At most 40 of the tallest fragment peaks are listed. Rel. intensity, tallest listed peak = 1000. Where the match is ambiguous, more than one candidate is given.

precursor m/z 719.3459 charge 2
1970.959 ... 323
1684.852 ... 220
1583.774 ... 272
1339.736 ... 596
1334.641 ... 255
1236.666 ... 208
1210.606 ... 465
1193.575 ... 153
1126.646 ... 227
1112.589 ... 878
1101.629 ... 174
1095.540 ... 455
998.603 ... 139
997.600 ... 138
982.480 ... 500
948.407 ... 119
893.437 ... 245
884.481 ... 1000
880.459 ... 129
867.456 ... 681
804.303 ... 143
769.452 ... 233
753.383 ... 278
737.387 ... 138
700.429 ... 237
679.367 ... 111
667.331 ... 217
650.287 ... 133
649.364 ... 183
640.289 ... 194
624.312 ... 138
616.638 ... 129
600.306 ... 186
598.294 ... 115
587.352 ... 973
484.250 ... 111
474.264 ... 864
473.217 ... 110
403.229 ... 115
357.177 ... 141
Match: NLDLDS[+79.9663]IIAEVR, high
Modified residues: phosphorylation on S6
Formula: C58H101N16O24P
Monoisotopic mass: 1436.6912 Da
Mass error: -9.7 ppm
Share of listed intensity explained: 48%
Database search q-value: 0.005
Order not fixed by the main ion series: N1-D3, D5-S6, E10-R12
What each peak is: 403.229 is y3, 474.264 is y4, 587.352 is y5, 640.289 is b6-H3PO4, 700.429 is y6, 753.383 is b7-H3PO4, 769.452 is y7-H3PO4, 884.481 is y8-H3PO4, 982.480 is y8, 1095.540 is y9, 1112.589 is y10-H3PO4

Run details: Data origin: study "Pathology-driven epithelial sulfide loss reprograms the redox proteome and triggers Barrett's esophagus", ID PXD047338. The sample analysed here came from Homo sapiens. The sample: material: esophageal biopsy. enzyme=trypsin. Run on timsTOF Pro 2.